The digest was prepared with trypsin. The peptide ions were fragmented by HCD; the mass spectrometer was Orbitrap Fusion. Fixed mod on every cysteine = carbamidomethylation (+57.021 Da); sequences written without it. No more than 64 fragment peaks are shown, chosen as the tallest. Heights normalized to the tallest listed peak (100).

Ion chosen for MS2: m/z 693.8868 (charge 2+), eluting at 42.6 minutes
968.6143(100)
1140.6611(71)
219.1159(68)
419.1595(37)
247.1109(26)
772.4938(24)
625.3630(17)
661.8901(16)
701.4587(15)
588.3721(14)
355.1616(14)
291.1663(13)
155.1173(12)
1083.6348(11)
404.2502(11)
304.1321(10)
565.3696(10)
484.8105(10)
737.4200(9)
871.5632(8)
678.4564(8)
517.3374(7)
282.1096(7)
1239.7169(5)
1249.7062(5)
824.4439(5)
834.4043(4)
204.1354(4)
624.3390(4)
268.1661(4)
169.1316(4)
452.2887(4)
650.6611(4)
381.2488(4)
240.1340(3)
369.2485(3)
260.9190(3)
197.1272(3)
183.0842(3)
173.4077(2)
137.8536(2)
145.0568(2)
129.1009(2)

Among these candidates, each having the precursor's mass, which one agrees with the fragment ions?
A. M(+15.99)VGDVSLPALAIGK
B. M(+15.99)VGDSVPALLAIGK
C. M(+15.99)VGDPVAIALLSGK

Answer: C, M(+15.99)VGDPVAIALLSGK.

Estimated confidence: confident
Annotation: [(129.1009, "y1-18"), (169.1316, "PV-28 internal"), (197.1272, "PV internal"), (204.1354, "y2"), (219.1159, "a2"), (240.1340, "b3-64"), (247.1109, "b2"), (268.1661, "PVA internal"), (291.1663, "y3"), (304.1321, "b3"), (355.1616, "b4-64"), (369.2485, "AIAL internal"), (381.2488, "PVAI internal"), (404.2502, "y4"), (419.1595, "b4"), (452.2887, "PVAIA internal"), (484.8105, "y10^2"), (517.3374, "y5"), (565.3696, "PVAIAL internal"), (588.3721, "y6"), (661.8901, "parent-64^2"), (701.4587, "y7"), (772.4938, "y8"), (871.5632, "y9"), (968.6143, "y10"), (1083.6348, "y11"), (1140.6611, "y12")]